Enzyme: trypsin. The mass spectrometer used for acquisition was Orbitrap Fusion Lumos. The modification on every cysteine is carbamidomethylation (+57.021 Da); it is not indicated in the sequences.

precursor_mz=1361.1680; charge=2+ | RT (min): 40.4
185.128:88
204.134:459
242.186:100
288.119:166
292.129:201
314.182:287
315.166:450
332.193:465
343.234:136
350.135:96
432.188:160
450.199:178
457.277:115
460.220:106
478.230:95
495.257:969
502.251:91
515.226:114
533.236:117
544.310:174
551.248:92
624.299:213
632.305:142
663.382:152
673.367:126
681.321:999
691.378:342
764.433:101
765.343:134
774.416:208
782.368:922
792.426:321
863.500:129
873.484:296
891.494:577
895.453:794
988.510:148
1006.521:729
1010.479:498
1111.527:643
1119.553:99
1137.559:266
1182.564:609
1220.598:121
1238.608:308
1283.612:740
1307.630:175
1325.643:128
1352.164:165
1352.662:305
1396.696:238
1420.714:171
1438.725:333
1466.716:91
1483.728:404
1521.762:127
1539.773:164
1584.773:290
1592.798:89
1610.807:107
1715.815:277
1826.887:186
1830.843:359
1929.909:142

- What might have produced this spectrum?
  KLTGGSFTVDMTSLTATDLTGEYQGK
Certainty: firm, 99%

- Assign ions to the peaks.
  y2+ = 204.134 | y3+ = 332.193 | y4+ = 495.257 | y5+ = 624.299 | y6+ = 681.321 | y7+ = 782.368 | y8+ = 895.453 | y9+ = 1010.479 | y10+ = 1111.527 | y11+ = 1182.564 | y12+ = 1283.612 | y13+ = 1396.696 | y14+ = 1483.728 | y15+ = 1584.773 | y16+ = 1715.815 | y17+ = 1830.843 | y18+ = 1929.909 | b2+ = 242.186 | b3+ = 343.234 | b5+ = 457.277 | b6+ = 544.310 | b7+ = 691.378 | b8+ = 792.426 | b9+ = 891.494 | b10+ = 1006.521 | b11+ = 1137.559 | b12+ = 1238.608 | b13+ = 1325.643 | b14+ = 1438.725 | b15+ = 1539.773 | b16+ = 1610.807 | b18+ = 1826.887 | y3-H2O+ = 314.182 | y3-NH3+ = 315.166 | y4-NH3+ = 478.230 | y7-NH3+ = 765.343 | b7-H2O+ = 673.367 | b8-H2O+ = 774.416 | b9-H2O+ = 873.484 | b10-H2O+ = 988.510 | b11-H2O+ = 1119.553 | b12-H2O+ = 1220.598 | b13-H2O+ = 1307.630 | b14-H2O+ = 1420.714 | b15-H2O+ = 1521.762 | b16-H2O+ = 1592.798 | a7+ = 663.382 | a8+ = 764.433 | a9+ = 863.500 | prec-H2O++ = 1352.164 | prec-NH3++ = 1352.662 | internal ATD = 288.119 | internal YQ = 292.129 | internal GEY = 350.135